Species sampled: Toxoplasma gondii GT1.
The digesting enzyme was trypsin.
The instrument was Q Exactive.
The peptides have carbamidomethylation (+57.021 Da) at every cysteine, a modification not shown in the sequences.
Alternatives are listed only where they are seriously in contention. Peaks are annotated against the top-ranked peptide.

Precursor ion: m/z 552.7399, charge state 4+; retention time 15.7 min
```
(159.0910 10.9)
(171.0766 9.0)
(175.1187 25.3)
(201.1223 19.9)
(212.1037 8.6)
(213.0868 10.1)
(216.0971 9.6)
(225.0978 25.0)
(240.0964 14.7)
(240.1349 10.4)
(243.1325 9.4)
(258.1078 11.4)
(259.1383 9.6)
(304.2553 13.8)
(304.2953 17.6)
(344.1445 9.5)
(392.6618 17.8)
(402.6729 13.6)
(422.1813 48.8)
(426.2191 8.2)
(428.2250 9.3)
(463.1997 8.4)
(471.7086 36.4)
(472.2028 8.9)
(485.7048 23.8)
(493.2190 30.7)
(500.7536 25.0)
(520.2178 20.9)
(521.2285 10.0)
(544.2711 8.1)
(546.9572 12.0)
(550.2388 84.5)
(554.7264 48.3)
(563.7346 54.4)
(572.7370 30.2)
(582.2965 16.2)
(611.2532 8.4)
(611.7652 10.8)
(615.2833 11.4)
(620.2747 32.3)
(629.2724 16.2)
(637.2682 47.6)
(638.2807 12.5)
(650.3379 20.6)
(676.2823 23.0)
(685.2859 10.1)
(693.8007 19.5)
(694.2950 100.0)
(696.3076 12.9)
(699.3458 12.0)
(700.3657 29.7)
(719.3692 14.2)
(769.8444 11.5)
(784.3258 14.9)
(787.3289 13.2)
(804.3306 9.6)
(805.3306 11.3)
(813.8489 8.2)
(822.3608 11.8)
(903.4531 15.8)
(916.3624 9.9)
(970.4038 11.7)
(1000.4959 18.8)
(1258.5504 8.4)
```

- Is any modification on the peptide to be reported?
  Negative.

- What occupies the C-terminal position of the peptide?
  The residue is arginine (R).

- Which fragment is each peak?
  - 175.12: y1 +R
- 422.18: y3 +SC
- 493.22: y4 +A
- 550.24: y5 +G
- 637.27: y6 +S
- 694.30: y7 +G
- 822.36: y8 +Q
- 769.84: y14++
- 225.10: b2 +SH
- 784.33: b7
- 392.66: b7++
- 970.40: b8 +W
- 485.70: b8++
- 572.74: b10++ +SS
- 629.27: b11++ +L
- 693.80: b12++ +E
- 676.28: y7-H2O
- 805.33: y8-NH3
- 402.67: y8-H2O++
- 344.14: b3-H2O
- 520.22: b9-H2O++
- 563.73: b10-H2O++
- 620.27: b11-H2O++
- 685.29: b12-NH3++
- 201.12: internal-SL
- 216.10: internal-SGA
- 240.10: internal-EQ-H2O
- 243.13: internal-LE
- 258.11: internal-EQ
- 159.09: imm W

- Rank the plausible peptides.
  SHHHGNNWSSLEQGSGASCR
Match confidence: confident, 99%

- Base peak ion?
  It is y7 at m/z 694.2950: the last 7 residues (GSGASCR), charge 1+.

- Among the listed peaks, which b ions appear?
  b2, b7, b8, b10, b11 and b12.